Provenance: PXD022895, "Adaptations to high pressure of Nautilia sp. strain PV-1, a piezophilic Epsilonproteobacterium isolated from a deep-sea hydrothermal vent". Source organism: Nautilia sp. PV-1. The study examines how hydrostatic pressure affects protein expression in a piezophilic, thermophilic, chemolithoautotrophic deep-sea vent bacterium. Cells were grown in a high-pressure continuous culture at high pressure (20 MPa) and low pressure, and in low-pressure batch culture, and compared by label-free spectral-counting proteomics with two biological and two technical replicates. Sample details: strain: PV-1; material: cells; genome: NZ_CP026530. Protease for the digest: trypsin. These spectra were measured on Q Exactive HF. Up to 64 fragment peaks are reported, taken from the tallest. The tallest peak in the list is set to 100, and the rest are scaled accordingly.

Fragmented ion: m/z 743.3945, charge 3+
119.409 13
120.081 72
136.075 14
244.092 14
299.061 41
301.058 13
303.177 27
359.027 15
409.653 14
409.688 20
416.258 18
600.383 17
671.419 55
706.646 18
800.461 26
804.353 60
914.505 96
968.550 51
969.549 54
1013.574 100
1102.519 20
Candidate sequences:
- M(+15.99)TAGLAGADLANIVNEAALLAGR, 90%
Modifications: oxidation on M1
Molecular formula: C94H162N28O32S
Theoretical neutral mass: 2227.1631 Da
Precursor error: -0.6 ppm
Share of listed intensity explained: 57%
Backbone bonds with an ion: 9 of 22
Protein: ATP-dependent zinc metalloprotease FtsH (ftsH, B9L7G5)
Ion assignments:
mz,ion
1013.574,y10
914.505,y9
804.353,b9
671.419,y7
303.177,y3
800.461,y8
1102.519,b12
416.258,y4
600.383,y6
244.092,int(NE)